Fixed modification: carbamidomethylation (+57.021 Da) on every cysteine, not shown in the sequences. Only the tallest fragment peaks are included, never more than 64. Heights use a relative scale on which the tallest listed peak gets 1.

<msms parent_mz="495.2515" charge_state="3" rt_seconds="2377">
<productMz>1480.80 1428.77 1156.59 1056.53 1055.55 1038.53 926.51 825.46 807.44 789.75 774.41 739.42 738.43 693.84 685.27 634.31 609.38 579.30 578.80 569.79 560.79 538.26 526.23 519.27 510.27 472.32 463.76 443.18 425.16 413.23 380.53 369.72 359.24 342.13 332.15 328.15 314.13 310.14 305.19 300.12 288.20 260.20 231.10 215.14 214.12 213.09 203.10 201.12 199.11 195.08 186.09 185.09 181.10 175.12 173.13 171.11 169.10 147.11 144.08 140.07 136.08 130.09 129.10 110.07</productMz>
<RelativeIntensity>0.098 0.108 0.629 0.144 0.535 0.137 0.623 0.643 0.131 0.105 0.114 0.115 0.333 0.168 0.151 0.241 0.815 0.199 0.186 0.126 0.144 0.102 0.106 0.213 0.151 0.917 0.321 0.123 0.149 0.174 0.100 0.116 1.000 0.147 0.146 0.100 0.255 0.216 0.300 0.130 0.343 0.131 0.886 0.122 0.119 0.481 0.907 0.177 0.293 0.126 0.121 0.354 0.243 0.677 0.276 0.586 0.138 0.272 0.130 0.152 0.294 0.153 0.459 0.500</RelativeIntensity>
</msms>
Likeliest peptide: PTETETSEHIAIR (0.99)
Molecular formula: C62H102N18O24
Calculated monoisotopic mass: 1482.7314 Da
Backbone bonds with an ion: 12 of 12
Organism: Homo sapiens
Fragment ions: [(110.07, "imm H"), (171.11, "a2"), (175.12, "y1"), (181.10, "b2-H2O"), (199.11, "b2"), (203.10, "TE-CO internal"), (213.09, "TE-H2O internal"), (231.10, "TE internal"), (288.20, "y2"), (305.19, "y5(2+)"), (310.14, "b3-H2O"), (314.13, "TET-H2O internal"), (328.15, "b3"), (332.15, "TET internal"), (359.24, "y3"), (369.72, "y6(2+)"), (413.23, "y7(2+)"), (463.76, "y8(2+)"), (472.32, "y4"), (519.27, "y9-H2O(2+)"), (569.79, "y10-H2O(2+)"), (578.80, "y10(2+)"), (579.30, "y10(2+) 13C"), (609.38, "y5"), (634.31, "y11-H2O(2+)"), (693.84, "y12(2+)"), (738.43, "y6"), (807.44, "y7-H2O"), (825.46, "y7"), (926.51, "y8"), (1038.53, "y9-NH3"), (1055.55, "y9"), (1156.59, "y10")]

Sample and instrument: Material from Homo sapiens was analysed. Experimental condition: clinical group: histologically normal; time: adult; material: prostate; extract: basic reversed-phase peptide fractionation; method: basic reversed-phase fractionation, LTQ Orbitrap Elite; fraction: 23. The data were collected using HCD fragmentation.